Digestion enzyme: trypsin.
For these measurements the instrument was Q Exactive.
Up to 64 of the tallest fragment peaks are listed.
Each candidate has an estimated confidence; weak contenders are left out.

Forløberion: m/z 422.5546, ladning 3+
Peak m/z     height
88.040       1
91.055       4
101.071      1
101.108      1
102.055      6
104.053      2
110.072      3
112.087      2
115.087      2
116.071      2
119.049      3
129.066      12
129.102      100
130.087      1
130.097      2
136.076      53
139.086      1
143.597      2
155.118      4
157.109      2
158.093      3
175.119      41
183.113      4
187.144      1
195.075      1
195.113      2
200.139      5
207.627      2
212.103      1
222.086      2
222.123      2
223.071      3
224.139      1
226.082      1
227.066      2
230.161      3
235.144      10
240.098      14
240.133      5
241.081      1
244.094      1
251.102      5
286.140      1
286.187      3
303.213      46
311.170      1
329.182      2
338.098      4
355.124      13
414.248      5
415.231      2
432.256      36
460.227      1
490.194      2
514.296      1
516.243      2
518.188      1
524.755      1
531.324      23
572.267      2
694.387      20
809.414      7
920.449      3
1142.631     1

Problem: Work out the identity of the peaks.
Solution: 88.040 -> imm D, 101.071 -> imm Q, 101.108 -> imm K, 102.055 -> imm E, 112.087 -> imm R-NH3, 136.076 -> imm Y, 143.597 -> y2-NH3++, 157.109 -> y1-H2O+, 158.093 -> y1-NH3+, 175.119 -> y1+, 183.113 -> b2-NH3+, 200.139 -> b2+, 207.627 -> y3-H2O++, 244.094 -> int(QD), 286.187 -> y2-NH3+, 303.213 -> y2+, 311.170 -> b3-H2O+, 329.182 -> b3+, 414.248 -> y3-H2O+, 415.231 -> y3-NH3+, 432.256 -> y3+, 514.296 -> y4-NH3+, 524.755 -> y8-H2O++, 531.324 -> y4+, 572.267 -> b5+, 694.387 -> y5+, 809.414 -> y6+, 920.449 -> y7-NH3+

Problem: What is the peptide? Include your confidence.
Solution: {"AKEQDYVEKR": "98%"}

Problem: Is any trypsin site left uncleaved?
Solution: 2; cleavage was missed after K2 and K9.

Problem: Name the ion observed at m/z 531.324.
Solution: m/z 531.324 corresponds to y4+, i.e. the last 4 residues (VEKR), charge 1+.

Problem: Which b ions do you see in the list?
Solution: b2, b3 and b5.